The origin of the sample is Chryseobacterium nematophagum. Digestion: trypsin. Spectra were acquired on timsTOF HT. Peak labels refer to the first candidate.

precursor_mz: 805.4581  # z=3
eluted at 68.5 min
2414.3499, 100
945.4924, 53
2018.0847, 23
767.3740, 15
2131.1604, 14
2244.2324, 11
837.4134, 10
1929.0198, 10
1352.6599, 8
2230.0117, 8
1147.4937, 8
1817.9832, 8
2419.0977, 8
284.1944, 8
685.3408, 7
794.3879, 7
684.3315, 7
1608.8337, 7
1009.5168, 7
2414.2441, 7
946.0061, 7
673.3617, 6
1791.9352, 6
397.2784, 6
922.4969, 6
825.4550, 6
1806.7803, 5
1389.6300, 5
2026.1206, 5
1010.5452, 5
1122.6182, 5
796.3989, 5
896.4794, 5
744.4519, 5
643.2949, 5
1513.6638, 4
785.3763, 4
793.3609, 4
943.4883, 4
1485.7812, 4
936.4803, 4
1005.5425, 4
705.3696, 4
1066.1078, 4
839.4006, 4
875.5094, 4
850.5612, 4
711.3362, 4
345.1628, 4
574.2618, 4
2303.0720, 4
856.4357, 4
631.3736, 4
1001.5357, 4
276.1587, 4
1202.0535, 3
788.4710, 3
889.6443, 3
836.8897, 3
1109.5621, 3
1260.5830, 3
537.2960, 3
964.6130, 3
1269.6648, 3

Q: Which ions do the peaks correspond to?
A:
y2	276.1587
y6	794.3879
y7	922.4969
y8	1009.5168
y9	1122.6182
y11	1352.6599
y16^2	945.4924
y17	2018.0847
y18	2131.1604
y19	2244.2324
b3	284.1944
b4	397.2784
b16^2	875.5094
b18	2026.1206
y16-H2O^2	936.4803
p	2414.3499

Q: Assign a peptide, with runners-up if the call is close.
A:
  GIILKPIDIVDDISKEEFLEK (0.99)

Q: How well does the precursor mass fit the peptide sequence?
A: The mass error is +7.0 ppm, as the calculated m/z is 805.4525.

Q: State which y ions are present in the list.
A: y2, y6, y7, y8, y9, y11, y16, y17, y18 and y19.